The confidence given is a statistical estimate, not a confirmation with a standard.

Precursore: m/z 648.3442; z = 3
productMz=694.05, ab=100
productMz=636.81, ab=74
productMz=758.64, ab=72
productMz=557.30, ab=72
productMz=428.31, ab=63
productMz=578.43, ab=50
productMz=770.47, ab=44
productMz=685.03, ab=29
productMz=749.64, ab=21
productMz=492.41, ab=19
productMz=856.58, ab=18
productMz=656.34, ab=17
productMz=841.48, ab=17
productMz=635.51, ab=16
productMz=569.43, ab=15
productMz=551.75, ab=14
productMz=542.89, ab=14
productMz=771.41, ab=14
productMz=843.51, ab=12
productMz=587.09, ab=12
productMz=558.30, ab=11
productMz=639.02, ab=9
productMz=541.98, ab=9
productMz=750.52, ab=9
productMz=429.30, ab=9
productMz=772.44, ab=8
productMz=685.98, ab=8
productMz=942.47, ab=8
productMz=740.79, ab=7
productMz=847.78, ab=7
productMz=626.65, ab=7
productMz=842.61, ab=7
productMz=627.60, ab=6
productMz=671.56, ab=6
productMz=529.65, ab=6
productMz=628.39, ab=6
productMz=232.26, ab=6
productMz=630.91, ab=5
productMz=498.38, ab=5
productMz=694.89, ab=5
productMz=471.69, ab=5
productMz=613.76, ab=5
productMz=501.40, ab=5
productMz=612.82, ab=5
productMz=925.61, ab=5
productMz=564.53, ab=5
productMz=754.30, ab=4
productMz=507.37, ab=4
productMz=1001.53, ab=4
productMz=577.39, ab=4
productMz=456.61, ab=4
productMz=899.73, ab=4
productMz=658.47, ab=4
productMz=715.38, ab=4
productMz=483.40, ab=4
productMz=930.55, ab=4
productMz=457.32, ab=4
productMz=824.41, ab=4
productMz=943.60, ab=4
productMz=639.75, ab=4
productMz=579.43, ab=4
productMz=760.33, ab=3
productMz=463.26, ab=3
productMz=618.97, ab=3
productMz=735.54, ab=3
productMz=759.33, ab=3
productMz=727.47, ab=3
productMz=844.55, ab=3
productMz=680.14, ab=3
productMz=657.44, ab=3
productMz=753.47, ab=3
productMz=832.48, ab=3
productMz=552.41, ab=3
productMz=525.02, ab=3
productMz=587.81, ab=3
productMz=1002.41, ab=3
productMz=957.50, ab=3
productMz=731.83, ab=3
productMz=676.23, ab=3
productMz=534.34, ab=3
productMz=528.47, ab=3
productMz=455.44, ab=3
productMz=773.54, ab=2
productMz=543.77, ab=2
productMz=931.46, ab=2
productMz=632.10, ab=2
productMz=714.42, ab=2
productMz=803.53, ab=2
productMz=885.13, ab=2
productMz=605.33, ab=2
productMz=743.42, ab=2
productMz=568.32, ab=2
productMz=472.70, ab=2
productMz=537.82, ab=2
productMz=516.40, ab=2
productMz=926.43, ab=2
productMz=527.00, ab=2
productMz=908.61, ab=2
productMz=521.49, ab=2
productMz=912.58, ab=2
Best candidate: KAAADTTLASATANVEPVGR
Est. probability: 99%
Modifications: none | Error: -0.6 ppm | Share of listed intensity explained: 63% | Cleavages seen: 9 of 19 | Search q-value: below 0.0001 | Neutral mass: 1942.011 Da
Ion assignments:
232.26	y2
428.31	y4
492.41	b11-18(2+)
541.98	y11-18(2+)
542.89	b12-18(2+)
551.75	b12(2+)
557.30	y5
578.43	b13-18(2+)
635.51	b14-18(2+)
656.34	y6
657.44	y6 isotope
685.03	b15-18(2+) or y14-17(2+)
694.05	b15(2+)
749.64	b16-18(2+)
758.64	b16(2+)
770.47	y7
771.41	y7 isotope
841.48	y8
842.61	y8 isotope
843.51	b9
844.55	b9 isotope
856.58	b18(2+)
930.55	b10
931.46	b10 isotope
942.47	y9
943.60	y9 isotope
1001.53	b11
1002.41	b11 isotope

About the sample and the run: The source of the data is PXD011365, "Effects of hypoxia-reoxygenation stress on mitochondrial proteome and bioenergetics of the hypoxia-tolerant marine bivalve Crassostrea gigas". The sample is from Magallana gigas. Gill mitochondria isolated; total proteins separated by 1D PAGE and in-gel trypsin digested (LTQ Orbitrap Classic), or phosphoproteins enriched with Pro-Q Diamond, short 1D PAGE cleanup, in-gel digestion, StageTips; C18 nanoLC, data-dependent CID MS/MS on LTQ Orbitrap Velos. Recorded for this sample: material: gill mitochondria; extract: phosphoprotein-enriched mitochondrial proteins. Cleavage enzyme: trypsin. Frag. method: CID. Low-resolution MS/MS; allow 0.5 m/z on fragment masses.